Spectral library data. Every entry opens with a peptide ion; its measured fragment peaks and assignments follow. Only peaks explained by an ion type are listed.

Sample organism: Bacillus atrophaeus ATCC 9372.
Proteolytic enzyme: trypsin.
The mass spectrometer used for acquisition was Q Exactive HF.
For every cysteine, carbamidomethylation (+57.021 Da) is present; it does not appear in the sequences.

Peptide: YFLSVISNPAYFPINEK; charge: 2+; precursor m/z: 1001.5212
201.123 35 internal LS
261.159 41 internal FL
282.181 99 internal LSV-H2O
283.143 340 a2
300.192 48 internal LSV
311.138 393 b2
325.188 40 internal PIN
332.159 135 internal PAY
373.170 49 y3-NH3
390.197 163 y3
424.223 125 b3
454.227 73 internal PINE
479.227 192 internal PAYF
493.243 190 b4-H2O
503.282 32 y4
511.255 64 b4
582.325 101 y5-H2O
592.313 152 b5-H2O
600.333 999 y5
610.319 48 b5
729.391 42 y6-H2O
730.377 39 y6-NH3
747.402 380 y6
910.466 127 y7
981.503 45 y8
1078.554 596 y9
1192.596 129 y10
1279.630 273 y11
1392.713 230 y12
1491.780 49 y13
1578.809 78 y14
Estimated confidence: 99%

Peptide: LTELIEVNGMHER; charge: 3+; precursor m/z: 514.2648
175.118 662 y1
187.143 627 a2
197.128 589 b2-H2O
199.180 329 internal LI-CO
203.102 170 internal TE-CO
215.138 929 b2
227.175 251 internal LI
231.097 383 internal TE
243.133 659 internal EL
304.160 131 y2
326.171 282 b3-H2O
344.181 292 b3
356.217 143 internal ELI
372.161 138 y6^2
421.698 137 y7^2
441.219 262 y3
477.214 281 y8-H2O^2
486.217 236 y8^2
542.763 273 y9^2
629.280 359 y5
743.323 909 y6
842.391 709 y7
954.409 139 y8-NH3
971.434 999 y8
1084.515 307 y9
Estimated confidence: 99%